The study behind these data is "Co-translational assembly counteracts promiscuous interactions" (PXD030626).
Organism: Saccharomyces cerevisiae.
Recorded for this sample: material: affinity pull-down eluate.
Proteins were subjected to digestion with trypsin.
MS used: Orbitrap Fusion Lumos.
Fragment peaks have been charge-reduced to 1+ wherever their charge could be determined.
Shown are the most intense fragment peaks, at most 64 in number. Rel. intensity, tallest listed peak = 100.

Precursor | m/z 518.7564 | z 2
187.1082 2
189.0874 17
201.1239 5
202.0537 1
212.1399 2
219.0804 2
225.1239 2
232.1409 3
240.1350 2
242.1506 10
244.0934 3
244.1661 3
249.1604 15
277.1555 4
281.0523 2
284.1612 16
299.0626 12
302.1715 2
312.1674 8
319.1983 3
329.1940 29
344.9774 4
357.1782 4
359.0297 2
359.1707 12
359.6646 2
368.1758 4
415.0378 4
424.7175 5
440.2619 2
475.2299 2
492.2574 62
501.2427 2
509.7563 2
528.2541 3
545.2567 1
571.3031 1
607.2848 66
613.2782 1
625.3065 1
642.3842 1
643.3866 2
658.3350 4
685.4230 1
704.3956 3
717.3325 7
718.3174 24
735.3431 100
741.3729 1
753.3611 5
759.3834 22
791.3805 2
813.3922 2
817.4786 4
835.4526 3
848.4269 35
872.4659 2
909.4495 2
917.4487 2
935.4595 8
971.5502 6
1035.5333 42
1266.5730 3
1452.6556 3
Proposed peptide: TSIQDYPGR (firm)
Mods: none | Monoisotopic mass: 1035.4985 Da | Matched intensity: 71% | Bond coverage: 7 of 8 | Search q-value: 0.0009 | Source protein: Urea amidolyase (DUR1,2, P32528) | Protein positions: 1089-1097 | Species: Saccharomyces cerevisiae | Peptide ends: one end was not made by the enzyme
Marked peaks: 189.0874 (b2) | 201.1239 (SI internal) | 232.1409 (y2) | 242.1506 (IQ internal) | 244.0934 (QD internal) | 284.1612 (b3-H2O) | 302.1715 (b3) | 312.1674 (y3-NH3) | 329.1940 (y3) | 357.1782 (IQD internal) | 359.1707 (y6-H2O++) | 359.6646 (y6-NH3++) | 368.1758 (y6++) | 424.7175 (y7++) | 475.2299 (y4-NH3) | 492.2574 (y4) | 509.7563 (p-H2O++) | 545.2567 (b5) | 607.2848 (y5) | 717.3325 (y6-H2O) | 718.3174 (y6-NH3) | 735.3431 (y6) | 848.4269 (y7) | 917.4487 (y8-H2O) | 935.4595 (y8)